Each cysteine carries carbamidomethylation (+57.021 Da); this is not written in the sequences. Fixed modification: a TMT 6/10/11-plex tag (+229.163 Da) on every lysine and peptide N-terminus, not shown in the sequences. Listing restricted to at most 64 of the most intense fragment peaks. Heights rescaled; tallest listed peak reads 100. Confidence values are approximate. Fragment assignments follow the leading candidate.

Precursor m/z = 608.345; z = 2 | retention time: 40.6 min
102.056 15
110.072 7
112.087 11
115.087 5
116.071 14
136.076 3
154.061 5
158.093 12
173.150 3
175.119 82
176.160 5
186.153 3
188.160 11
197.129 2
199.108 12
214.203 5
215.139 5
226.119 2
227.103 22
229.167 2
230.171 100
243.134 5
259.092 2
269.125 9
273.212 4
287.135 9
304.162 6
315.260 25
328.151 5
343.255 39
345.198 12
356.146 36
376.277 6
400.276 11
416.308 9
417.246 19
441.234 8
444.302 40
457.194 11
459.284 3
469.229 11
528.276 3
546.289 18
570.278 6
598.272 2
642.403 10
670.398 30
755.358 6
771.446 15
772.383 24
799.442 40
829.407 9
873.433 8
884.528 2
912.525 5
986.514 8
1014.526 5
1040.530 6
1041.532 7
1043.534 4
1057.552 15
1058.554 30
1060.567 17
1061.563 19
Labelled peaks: E immonium (102.056), R-NH3 immonium (112.087), y(1)-NH3+ (158.093), y(1)+ (175.119), internal TP (199.108), internal EI-CO (215.139), internal PE (227.103), tag ion (230.171), internal EI (243.134), internal EE (259.092), y(2)-NH3+ (287.135), y(2)+ (304.162), a(1)+ (315.260), internal TPE (328.151), b(1)+ (343.255), internal PEE (356.146), a(2)+ (416.308), y(3)+ (417.246), b(2)+ (444.302), internal TPEE (457.194), internal PEEI (469.229), y(4)-H2O+ (528.276), y(4)+ (546.289), internal PEEIE (598.272), a(4)+ (642.403), b(4)+ (670.398), y(6)-NH3+ (755.358), a(5)+ (771.446), y(6)+ (772.383), b(5)+ (799.442), y(7)+ (873.433), a(6)+ (884.528), b(6)+ (912.525)
What it could be:
  LTPEEIER (prob. 0.99)
Modifications: only the fixed ones; Share of listed intensity explained: 72%; Cleavages seen: 6 of 7; Source protein: Endoplasmic reticulum chaperone BiP (Hspa5, P20029); Protein positions: 534-541; Taxon: Mus musculus; Stretches of unproven order: P3-E4

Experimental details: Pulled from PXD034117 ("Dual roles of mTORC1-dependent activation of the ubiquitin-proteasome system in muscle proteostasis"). Origin (species): Mus musculus. The sample: material: skeletal muscle. The proteins were cleaved with trypsin. The measurements were made on Q Exactive HF.